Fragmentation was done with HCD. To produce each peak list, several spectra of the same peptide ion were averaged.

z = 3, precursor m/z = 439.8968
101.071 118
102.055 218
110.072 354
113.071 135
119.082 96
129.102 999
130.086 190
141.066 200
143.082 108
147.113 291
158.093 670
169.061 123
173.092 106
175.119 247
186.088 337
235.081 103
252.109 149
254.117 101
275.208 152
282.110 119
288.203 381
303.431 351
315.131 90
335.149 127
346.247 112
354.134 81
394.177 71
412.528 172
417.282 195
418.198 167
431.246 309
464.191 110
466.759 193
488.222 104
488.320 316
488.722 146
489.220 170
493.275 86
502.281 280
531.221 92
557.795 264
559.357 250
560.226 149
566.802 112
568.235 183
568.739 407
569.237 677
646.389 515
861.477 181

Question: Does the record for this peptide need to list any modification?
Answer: Modifications to report: none.

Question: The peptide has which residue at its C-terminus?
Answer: Residue: lysine (K).

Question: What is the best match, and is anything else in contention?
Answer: NAEAASQSAAAAKK, 99%

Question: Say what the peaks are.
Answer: 129.102 y1-H2O | 158.093 a2 | 646.389 y7 | 186.088 b2 | 488.320 y5 | 431.246 y9^2+ | 147.113 y1 | 502.281 y11^2+ | 557.795 y12-H2O^2+ | 559.357 y6 | 102.055 imm(E) | 417.282 y4 | 466.759 y10^2+ | 130.086 y1-NH3 | 861.477 y9 | 275.208 y2 | 169.061 b2-NH3 | 101.071 imm(Q) | 566.802 y12^2+ | 346.247 y3 | 143.082 AA internal | 315.131 b3 | 493.275 y11-H2O^2+